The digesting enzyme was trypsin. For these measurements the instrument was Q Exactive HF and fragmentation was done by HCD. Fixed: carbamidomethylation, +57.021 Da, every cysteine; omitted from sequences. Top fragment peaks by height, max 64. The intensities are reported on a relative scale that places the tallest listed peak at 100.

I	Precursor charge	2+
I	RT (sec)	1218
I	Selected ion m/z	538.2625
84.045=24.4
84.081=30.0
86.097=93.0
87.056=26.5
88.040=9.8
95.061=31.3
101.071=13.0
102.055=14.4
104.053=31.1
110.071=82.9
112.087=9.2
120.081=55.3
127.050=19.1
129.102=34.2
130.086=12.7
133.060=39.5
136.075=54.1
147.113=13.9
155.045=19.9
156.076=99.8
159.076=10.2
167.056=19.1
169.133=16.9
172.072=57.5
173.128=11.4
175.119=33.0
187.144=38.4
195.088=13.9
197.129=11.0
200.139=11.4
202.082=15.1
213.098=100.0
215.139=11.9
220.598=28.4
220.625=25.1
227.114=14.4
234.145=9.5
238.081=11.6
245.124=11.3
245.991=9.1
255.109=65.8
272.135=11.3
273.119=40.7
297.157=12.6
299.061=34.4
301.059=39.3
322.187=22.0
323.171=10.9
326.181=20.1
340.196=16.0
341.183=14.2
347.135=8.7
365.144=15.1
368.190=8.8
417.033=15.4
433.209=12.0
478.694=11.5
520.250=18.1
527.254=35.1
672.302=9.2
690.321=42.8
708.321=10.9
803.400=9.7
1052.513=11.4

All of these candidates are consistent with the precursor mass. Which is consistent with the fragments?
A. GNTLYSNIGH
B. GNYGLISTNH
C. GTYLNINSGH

It's A: GNTLYSNIGH.

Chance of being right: 99%
Identified fragments: 86.10 L/I immonium, 87.06 N immonium, 110.07 H immonium, 136.08 Y immonium, 155.05 b2-NH3, 156.08 y1, 172.07 b2, 187.14 internal TL-CO, 195.09 y2-H2O, 197.13 internal TL-H2O, 202.08 internal SN, 213.10 y2, 215.14 internal TL, 245.12 a3, 255.11 b3-H2O, 273.12 b3, 326.18 y3, 347.14 internal YSN-H2O, 365.14 internal YSN, 368.19 b4-H2O, 527.25 y5, 690.32 y6, 803.40 y7